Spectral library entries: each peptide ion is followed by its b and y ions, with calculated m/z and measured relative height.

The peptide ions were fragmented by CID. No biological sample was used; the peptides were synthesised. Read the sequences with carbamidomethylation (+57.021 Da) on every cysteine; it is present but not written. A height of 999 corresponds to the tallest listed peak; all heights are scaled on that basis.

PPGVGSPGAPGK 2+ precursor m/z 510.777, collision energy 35
147.113:21 <y1>
195.113:20 <b2>
204.134:70 <y2>
252.134:16 <b3>
301.187:744 <y3>
307.169:2 <y7^2>
335.680:1 <y8^2>
351.203:102 <b4>
372.224:25 <y4>
385.214:3 <y9^2>
408.224:28 <b5>
429.246:38 <y5>
462.251:999 <y11^2>
495.256:109 <b6>
526.298:169 <y6>
592.309:6 <b7>
613.330:38 <y7>
649.330:39 <b8>
670.352:213 <y8>
720.367:829 <b9>
769.420:43 <y9>
817.420:6 <b10>
826.442:140 <y10>
874.442:64 <b11>
923.495:147 <y11>

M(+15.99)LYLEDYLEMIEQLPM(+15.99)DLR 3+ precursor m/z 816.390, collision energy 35
261.127:15 <b2>
275.636:7 <y4^2>
288.203:124 <y2>
324.163:26 <y5^2>
403.230:15 <y3>
424.190:8 <b3>
509.255:136 <y8^2>
537.274:24 <b4>
550.265:15 <y4>
565.797:82 <y9^2>
631.318:146 <y10^2>
647.318:6 <y5>
666.317:63 <b5>
695.839:366 <y11^2>
752.381:192 <y12^2>
760.402:162 <y6>
781.344:147 <b6>
888.461:126 <y7>
891.426:17 <y14^2>
944.407:34 <b7>
1012.489:46 <y16^2>
1017.503:188 <y8>
1057.491:999 <b8>
1130.587:317 <y9>
1150.563:35 <y18^2>
1186.534:22 <b9>
1261.628:13 <y10>
1317.574:159 <b10>
1390.671:498 <y11>
1430.658:15 <b11>
1503.755:9 <y12>
1559.701:30 <b12>

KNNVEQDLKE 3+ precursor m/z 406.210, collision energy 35
122.076:1 <b2^2>
148.060:233 <y1>
179.098:4 <b3^2>
195.123:11 <y3^2>
228.632:87 <b4^2>
243.145:44 <b2>
252.637:49 <y4^2>
276.155:163 <y2>
293.153:732 <b5^2>
316.666:450 <y5^2>
357.182:885 <b6^2>
357.188:885 <b3>
381.187:190 <y6^2>
389.239:403 <y3>
414.696:61 <b7^2>
430.722:35 <y7^2>
456.257:648 <b4>
471.238:117 <b8^2>
487.743:146 <y8^2>
504.266:650 <y4>
535.285:999 <b9^2>
544.765:131 <y9^2>
585.299:361 <b5>
632.325:838 <y5>
713.358:32 <b6>
761.368:51 <y6>
828.385:14 <b7>
941.469:63 <b8>

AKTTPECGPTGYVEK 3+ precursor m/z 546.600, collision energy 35
200.139:67 <b2>
250.147:3 <b5^2>
269.647:2 <y4^2>
276.155:25 <y2>
298.158:1 <y5^2>
301.187:31 <b3>
314.669:45 <b6^2>
375.224:32 <y3>
394.684:164 <b7^2>
397.208:297 <y7^2>
402.235:321 <b4>
423.195:167 <b8^2>
425.719:176 <y8^2>
471.721:13 <b9^2>
499.287:20 <b5>
505.734:263 <y9^2>
522.245:76 <b10^2>
538.287:38 <y4>
550.756:1 <b11^2>
570.255:34 <y10^2>
595.309:119 <y5>
618.782:999 <y11^2>
628.330:178 <b6>
632.287:18 <b12^2>
669.306:52 <y12^2>
681.822:24 <b13^2>
696.356:58 <y6>
746.343:57 <b14^2>
783.877:20 <y14^2>
788.361:132 <b7>
793.409:248 <y7>
845.382:157 <b8>
850.430:216 <y8>
942.435:1 <b9>
1010.461:36 <y9>
1043.483:1 <b10>
1100.504:1 <b11>
1139.504:1 <y10>
1236.557:4 <y11>
1263.567:1 <b12>

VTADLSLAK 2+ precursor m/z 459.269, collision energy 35
147.113:9 <y1>
201.123:316 <b2>
218.150:15 <y2>
272.160:5 <b3>
331.234:16 <y3>
359.211:14 <y7^2>
387.187:29 <b4>
409.735:34 <y8^2>
418.266:59 <y4>
500.271:24 <b5>
531.350:58 <y5>
587.304:5 <b6>
646.377:135 <y6>
700.388:10 <b7>
717.414:999 <y7>
771.425:14 <b8>
818.462:178 <y8>